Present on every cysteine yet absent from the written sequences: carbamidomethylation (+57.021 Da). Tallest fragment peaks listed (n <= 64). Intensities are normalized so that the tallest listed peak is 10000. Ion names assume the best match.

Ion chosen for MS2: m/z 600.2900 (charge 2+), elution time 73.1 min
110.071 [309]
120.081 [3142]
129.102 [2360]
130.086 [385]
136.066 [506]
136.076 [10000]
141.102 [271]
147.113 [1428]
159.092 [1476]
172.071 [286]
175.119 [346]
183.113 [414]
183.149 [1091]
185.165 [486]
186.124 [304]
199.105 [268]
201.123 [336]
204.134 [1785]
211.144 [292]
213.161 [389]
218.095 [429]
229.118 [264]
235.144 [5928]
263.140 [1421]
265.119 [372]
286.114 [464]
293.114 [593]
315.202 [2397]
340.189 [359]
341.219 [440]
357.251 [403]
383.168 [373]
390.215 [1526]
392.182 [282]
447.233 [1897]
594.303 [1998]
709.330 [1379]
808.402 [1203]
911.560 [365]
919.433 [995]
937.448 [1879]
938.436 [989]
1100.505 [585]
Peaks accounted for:
mz,ion
147.11,y1+
204.13,y2+
390.22,y3+
447.23,y4+
594.30,y5+
709.33,y6+
808.40,y7+
937.45,y8+
1100.51,y9+
263.14,b2+
392.18,b3+
129.10,y1-H2O+
130.09,y1-NH3+
186.12,y2-H2O+
919.43,y8-H2O+
235.14,a2+
201.12,int EV-CO
229.12,int EV
265.12,int YE-CO
293.11,int YE
120.08,imm. F
136.08,imm. Y
159.09,imm. W
Best hit: VYEVDFGWGK
Chance of being right: 99%
Theoretical neutral mass: 1198.5659 Da
Explained intensity: 79%

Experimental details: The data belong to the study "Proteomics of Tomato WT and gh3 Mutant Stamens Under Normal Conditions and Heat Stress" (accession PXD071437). Biological source: Solanum lycopersicum. Conditions of this sample: strain: Micro-Tom; material: stamens from 10 mm floral buds. Proteins were subjected to digestion with trypsin. Note that the instrument was Q Exactive.